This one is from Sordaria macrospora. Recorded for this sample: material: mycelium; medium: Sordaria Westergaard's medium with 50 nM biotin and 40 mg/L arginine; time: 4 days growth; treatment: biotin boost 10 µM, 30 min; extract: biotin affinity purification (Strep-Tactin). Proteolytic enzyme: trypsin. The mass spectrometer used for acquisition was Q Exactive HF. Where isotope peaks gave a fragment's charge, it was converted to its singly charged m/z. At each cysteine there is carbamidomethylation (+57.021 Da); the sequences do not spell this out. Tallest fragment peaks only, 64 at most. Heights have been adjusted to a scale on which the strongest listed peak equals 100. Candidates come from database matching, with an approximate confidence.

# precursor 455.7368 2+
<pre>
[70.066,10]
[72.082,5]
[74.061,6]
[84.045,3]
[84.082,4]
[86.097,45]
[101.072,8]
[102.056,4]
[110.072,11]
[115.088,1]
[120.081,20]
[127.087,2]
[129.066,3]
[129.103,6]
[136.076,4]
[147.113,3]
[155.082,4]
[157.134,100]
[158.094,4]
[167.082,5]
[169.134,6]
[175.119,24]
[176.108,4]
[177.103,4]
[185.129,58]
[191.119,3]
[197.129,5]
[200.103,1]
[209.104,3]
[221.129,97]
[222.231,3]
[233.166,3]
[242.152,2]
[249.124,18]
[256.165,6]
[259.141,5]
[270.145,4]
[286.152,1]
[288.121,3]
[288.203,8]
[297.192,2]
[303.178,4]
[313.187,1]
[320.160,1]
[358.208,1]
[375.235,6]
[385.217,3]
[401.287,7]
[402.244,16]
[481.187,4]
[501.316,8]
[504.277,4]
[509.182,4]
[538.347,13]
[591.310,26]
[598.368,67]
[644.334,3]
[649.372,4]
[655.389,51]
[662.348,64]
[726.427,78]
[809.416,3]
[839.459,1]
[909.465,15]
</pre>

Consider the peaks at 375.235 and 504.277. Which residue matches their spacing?
A difference of 129.042 is observed; it matches glutamate (E), residue mass 129.043.

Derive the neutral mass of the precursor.
It is 909.459 Da, since (m/z − 1.00728) × 2 gives that value.

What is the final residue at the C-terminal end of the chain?
Arginine (R).

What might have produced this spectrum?
TFASEVTR
Conf.: 99%
Not ruled out: -

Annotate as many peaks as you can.
a2 at 221.129, y6 at 662.348, y5 at 591.310, y1 at 175.119, imm(F) at 120.081, b2 at 249.124, y3 at 375.235, a1 at 74.061, imm(V) at 72.082, y2-NH3 at 259.141, y4 at 504.277, imm(E) at 102.056, y1-NH3 at 158.094, y6-H2O at 644.334, imm(E-H2O) at 84.045, int ASE at 288.121, y7 at 809.416, b3 at 320.160, y3-NH3 at 358.208

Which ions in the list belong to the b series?
b2 and b3.

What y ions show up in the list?
y1, y3, y4, y5, y6 and y7.

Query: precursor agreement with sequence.
Error +3.8 ppm vs. calculated m/z 455.7351.